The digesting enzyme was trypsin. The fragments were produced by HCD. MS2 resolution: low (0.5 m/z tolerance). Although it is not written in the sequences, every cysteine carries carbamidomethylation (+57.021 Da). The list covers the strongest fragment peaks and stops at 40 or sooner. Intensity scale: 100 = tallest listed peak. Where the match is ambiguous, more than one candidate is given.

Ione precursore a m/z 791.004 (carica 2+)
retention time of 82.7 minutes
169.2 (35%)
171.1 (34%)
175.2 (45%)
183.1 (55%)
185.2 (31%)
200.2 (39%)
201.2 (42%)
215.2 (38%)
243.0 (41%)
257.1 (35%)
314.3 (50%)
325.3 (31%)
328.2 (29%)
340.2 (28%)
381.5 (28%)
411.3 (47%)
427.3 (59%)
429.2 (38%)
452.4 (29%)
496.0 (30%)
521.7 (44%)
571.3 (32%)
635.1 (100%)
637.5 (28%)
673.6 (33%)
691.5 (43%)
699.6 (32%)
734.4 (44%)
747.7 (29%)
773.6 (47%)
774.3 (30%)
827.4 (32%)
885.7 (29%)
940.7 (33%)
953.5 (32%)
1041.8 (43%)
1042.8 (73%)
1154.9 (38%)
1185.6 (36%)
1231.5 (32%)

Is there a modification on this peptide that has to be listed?
No, none.

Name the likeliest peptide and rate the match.
ELALITLQKPIITK, almost certain

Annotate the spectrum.
215.2 = a2, 314.3 = b3, 427.3 = b4, 521.7 = y9++, 571.3 = y5, 699.6 = y6, 940.7 = y8, 1041.8 = y9, 1154.9 = y10

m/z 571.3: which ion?
The peak at m/z 571.3 is y5: the last 5 residues (PIITK), charge 1+.

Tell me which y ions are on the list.
y5, y6, y8, y9 and y10.